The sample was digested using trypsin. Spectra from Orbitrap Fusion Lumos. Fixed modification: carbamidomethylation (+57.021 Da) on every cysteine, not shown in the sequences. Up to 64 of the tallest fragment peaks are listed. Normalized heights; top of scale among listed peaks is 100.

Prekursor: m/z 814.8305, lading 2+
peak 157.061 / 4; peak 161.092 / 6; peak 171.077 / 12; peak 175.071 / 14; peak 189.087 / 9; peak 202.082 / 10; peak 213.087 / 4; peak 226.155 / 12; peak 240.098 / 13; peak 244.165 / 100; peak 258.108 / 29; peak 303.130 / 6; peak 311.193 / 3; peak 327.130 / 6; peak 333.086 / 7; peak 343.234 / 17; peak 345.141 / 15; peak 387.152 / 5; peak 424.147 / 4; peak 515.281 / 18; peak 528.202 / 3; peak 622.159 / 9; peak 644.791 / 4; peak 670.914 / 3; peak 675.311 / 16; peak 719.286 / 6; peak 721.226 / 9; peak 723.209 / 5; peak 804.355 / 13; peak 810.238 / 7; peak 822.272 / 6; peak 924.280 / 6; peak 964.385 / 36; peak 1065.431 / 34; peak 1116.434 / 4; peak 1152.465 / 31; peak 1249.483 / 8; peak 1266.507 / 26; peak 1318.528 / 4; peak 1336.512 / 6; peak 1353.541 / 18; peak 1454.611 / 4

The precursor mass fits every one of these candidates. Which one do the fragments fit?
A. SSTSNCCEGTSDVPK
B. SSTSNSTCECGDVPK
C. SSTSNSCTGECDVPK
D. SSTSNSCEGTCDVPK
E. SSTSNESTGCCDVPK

Which one? B, SSTSNSTCECGDVPK.

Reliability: 0.99
Interpreted peaks: y(2) = 244.165, y(3) = 343.234, y(5) = 515.281, y(6) = 675.311, y(7) = 804.355, y(8) = 964.385, y(9) = 1065.431, y(10) = 1152.465, y(11) = 1266.507, y(12) = 1353.541, b(2) = 175.071, y(2)-H2O = 226.155, y(11)-NH3 = 1249.483, y(12)-NH3 = 1336.512, y(13)-NH3++ = 719.286, b(2)-H2O = 157.061, b(3)-H2O = 258.108, b(4)-H2O = 345.141, internal ST-CO = 161.092, internal ST-H2O = 171.077, internal ST = 189.087, internal SN = 202.082, internal TSN = 303.130, internal CGD = 333.086